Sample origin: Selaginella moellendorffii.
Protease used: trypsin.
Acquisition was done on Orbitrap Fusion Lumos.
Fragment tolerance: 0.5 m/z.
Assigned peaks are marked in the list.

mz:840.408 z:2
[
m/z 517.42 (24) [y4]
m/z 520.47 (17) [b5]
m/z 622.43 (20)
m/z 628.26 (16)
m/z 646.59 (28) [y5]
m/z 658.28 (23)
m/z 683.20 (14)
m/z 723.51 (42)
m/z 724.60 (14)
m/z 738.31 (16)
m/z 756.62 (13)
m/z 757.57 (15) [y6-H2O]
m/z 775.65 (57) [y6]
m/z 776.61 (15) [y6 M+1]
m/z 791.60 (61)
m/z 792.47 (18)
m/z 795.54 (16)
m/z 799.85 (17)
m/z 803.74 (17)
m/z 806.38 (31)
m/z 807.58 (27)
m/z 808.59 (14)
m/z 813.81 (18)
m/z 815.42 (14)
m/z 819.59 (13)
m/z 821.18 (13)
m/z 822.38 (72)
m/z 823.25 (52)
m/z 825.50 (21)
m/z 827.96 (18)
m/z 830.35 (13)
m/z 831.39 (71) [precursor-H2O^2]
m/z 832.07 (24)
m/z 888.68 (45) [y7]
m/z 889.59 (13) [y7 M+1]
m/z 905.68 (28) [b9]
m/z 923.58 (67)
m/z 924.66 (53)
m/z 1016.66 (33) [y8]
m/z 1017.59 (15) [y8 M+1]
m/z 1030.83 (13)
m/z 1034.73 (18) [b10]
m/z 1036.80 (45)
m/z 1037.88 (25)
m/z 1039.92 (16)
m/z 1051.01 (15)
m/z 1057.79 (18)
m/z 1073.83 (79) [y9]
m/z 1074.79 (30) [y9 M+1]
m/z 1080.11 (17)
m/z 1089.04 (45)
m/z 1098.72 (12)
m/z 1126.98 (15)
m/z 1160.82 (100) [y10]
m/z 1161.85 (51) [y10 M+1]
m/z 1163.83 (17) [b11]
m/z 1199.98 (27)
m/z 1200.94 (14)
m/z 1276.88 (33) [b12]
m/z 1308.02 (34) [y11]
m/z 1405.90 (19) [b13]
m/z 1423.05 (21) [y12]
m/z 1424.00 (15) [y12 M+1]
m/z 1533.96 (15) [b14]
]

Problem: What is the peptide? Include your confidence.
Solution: TGVDFSGQIEELEQK - 99%

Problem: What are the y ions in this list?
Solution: y4, y5, y6, y7, y8, y9, y10, y11 and y12.

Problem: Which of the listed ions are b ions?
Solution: b5, b9, b10, b11, b12, b13 and b14.

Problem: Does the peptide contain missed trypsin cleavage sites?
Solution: It has none.

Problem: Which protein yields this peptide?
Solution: acetyl-CoA carboxytransferase (SELMODRAFT_162780, D8TBU9), residues 47 to 61.